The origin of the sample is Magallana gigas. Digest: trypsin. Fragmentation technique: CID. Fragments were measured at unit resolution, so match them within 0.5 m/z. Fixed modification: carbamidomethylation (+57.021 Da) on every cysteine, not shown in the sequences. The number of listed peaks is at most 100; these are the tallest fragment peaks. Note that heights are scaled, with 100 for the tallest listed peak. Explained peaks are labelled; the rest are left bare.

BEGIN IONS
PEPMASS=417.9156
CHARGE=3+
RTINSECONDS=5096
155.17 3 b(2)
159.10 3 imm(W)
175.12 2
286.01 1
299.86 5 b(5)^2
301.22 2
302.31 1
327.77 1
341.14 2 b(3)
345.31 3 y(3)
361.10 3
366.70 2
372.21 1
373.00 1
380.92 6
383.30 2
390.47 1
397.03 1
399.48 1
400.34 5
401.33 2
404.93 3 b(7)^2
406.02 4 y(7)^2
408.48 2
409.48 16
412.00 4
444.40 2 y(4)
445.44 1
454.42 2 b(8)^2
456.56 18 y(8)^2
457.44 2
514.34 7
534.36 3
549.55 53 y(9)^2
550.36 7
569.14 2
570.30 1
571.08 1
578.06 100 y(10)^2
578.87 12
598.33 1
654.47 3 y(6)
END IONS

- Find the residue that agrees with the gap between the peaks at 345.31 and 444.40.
  Measured gap 99.09 versus residue mass 99.07: a match to valine (V).

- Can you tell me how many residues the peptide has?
  Residue count: 11.

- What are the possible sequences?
  PGWTRPIVIGR
How sure: 0.99

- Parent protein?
  Isocitrate dehydrogenase [NADP] (Q5QGY7), residues 164 to 174; it is shared, with other genes numbering 6.

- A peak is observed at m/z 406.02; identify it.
  What appears at m/z 406.02 is y(7)^2, namely the last 7 residues (RPIVIGR), charge 2+.

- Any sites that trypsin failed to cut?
  No, none.

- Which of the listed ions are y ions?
  y3, y4, y6, y7, y8, y9 and y10.